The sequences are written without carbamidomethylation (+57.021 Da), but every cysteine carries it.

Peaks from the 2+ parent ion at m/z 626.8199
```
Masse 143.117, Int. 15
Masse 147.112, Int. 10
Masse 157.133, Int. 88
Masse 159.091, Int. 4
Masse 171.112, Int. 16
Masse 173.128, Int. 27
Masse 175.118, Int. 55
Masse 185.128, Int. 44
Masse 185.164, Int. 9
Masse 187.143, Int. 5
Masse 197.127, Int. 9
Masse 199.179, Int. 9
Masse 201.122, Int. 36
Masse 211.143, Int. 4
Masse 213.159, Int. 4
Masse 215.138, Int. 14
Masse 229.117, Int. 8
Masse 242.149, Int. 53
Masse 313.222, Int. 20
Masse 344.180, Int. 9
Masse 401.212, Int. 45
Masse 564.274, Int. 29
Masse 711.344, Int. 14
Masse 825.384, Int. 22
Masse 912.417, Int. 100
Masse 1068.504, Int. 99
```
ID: AIGVSNFYPER
Estimated confidence: secure
Mods: none
Calculated monoisotopic mass: 1251.6248 Da
Precursor mass error: +0.4 ppm
Cleavages seen: 8 of 10
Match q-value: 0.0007
Observed mass: 1251.625 Da
Residues the ladder does not order: A1-I2, P9-E10
Labelled peaks: y1 at 175.12 | y3 at 401.21 | y4 at 564.27 | y5 at 711.34 | y6 at 825.38 | y7 at 912.42 | y9 at 1068.50 | b2 at 185.13 | b3 at 242.15 | a2 at 157.13 | internal IG-CO at 143.12 | internal IG at 171.11

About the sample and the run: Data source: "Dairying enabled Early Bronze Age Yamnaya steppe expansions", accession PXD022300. Conditions of this sample: organism: Homo sapiens; material: dental calculus (ancient). enzyme=trypsin. Source instrument: Q Exactive HF.